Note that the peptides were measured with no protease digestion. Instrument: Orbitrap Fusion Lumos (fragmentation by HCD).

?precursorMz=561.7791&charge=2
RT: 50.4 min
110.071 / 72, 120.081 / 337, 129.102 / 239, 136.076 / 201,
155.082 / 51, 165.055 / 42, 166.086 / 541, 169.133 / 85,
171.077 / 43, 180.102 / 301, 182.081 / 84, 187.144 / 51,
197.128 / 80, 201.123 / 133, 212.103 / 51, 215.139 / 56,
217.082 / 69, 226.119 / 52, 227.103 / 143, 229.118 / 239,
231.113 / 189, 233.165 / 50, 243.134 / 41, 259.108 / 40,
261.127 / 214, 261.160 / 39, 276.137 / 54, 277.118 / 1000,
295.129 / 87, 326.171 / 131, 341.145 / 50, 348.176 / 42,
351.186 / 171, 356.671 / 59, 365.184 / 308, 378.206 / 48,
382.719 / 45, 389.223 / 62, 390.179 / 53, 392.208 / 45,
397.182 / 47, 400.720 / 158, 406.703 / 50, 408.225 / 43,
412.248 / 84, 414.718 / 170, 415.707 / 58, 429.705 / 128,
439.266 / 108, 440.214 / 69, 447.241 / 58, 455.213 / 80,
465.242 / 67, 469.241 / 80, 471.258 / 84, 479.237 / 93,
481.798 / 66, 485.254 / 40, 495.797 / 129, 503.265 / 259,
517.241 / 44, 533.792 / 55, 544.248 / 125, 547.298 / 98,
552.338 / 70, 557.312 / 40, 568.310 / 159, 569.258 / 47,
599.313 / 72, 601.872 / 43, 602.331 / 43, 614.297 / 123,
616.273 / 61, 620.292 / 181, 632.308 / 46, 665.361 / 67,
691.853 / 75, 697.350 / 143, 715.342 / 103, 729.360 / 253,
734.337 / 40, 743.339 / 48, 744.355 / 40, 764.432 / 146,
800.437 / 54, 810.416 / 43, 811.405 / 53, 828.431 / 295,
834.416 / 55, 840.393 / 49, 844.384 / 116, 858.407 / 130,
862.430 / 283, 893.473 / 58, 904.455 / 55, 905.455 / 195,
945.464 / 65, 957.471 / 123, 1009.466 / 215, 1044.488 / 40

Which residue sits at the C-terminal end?
Phenylalanine, symbol F.

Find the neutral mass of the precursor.
Take the m/z, subtract 1.00728, multiply what remains by 2, and you get 1121.544 Da.

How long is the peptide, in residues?
9 residues in total.

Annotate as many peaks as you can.
166.09  y1
295.13  y2
620.29  y5
734.34  y6
862.43  y7
1009.47  y8
261.13  b2
389.22  b3
503.27  b4
729.36  b6
365.18  b6++
828.43  b7
414.72  b7++
957.47  b8
479.24  b8++
277.12  y2-H2O
945.46  y8-CH4SO
197.13  b2-CH4SO
439.27  b4-CH4SO
485.25  b4-H2O
243.13  b4-H2O++
665.36  b6-CH4SO
356.67  b6-NH3++
764.43  b7-CH4SO
810.42  b7-H2O
811.41  b7-NH3
893.47  b8-CH4SO
800.44  a7
201.12  EV-CO internal
212.10  NP internal
227.10  PE internal
229.12  EV internal
276.14  M[Oxidation]K internal
326.17  PEV internal
341.15  NPE internal
390.18  M[Oxidation]KN internal
440.21  NPEV internal
455.21  PEVE internal
469.24  KNPE internal
120.08  F immonium

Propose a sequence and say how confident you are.
1. IM[Oxidation]KNPEVEF | 99%

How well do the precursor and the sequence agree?
Since the calculated m/z is 561.7786, the error works out to +0.8 ppm.

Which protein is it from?
DNA-directed RNA polymerases I and III subunit RPAC2 (POLR1D, P0DPB6), residues 59 to 67.

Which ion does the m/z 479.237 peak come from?
m/z 479.237 is assigned as b8++, that is, the first 8 residues (IMKNPEVE), charge 2+.

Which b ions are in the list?
b2, b3, b4, b6, b7 and b8.